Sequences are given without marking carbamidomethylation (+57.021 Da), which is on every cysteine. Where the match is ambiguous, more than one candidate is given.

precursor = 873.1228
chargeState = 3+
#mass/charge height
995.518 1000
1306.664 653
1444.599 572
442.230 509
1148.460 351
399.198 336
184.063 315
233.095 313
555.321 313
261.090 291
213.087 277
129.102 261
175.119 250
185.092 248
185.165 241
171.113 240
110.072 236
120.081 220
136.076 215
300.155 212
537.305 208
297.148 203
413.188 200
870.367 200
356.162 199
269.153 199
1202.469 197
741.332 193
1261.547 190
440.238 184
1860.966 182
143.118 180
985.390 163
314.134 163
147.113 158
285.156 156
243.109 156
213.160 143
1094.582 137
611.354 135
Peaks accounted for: y1 +K (147.113); y3 +HD (399.198); y5 +LV (611.354); y9 (995.518); y10 +V (1094.582); y12 +PD (1306.664); y17 (1860.966); b2 +EM (261.090); y1-H2O (129.102); b3-H2O (356.162); b4-H2O (413.188); a2 (233.095); int(GIN) (285.156); int(ADL) (300.155); int(PTD) (314.134); int(PTDK) (442.230); imm H (110.072)
Candidate peptides:
1. EMLGINVPTDKLPDVPTADLVHDK [good]
Elemental formula: C115H189N29O38S
Calculated mass: 2616.3469 Da
Bond coverage: 8 of 23
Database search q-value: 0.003
Measured neutral mass: 2616.347 Da

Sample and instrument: The study covers Spodoptera frugiperda and Trichoplusia ni. The sample: strain: Sf21; material: cells; extract: tryptic peptides, high pH reversed-phase prefractionated; method: MaxQuant Andromeda peak list, HCD FTMS. Peptides were generated by digestion with trypsin. Multiply charged fragments may be listed at their singly charged m/z, since the data were charge-deconvoluted.